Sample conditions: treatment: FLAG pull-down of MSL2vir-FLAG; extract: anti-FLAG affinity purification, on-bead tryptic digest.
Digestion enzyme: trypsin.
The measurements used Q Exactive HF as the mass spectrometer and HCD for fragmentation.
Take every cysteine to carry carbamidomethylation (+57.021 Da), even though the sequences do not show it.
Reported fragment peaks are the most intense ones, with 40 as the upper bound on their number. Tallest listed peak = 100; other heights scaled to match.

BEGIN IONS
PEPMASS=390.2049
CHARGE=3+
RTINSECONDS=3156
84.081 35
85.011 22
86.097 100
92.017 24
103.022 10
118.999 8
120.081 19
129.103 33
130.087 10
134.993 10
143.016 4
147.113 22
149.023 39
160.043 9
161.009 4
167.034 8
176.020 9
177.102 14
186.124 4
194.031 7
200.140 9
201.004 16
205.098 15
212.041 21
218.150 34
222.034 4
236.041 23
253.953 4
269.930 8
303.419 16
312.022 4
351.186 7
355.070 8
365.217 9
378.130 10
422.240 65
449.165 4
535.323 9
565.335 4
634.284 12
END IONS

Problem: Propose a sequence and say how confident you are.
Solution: GKDFDAIGFAK
ID confidence: 99%
Other possibilities: none found

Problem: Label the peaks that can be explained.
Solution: {"84.08": "imm(K-NH3)", "86.10": "imm(L/I)", "120.08": "imm(F)", "129.10": "y1-H2O", "130.09": "y1-NH3", "147.11": "y1", "177.10": "int GF-CO", "186.12": "b2", "200.14": "y2-H2O", "205.10": "int GF", "218.15": "y2", "365.22": "y3", "378.13": "int DFD", "422.24": "y4", "449.17": "int DFDA", "535.32": "y5", "634.28": "b6"}

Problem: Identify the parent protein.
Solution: ADP/ATP translocase (Dvir\GJ15782, B4M9X6), residues 2 to 12.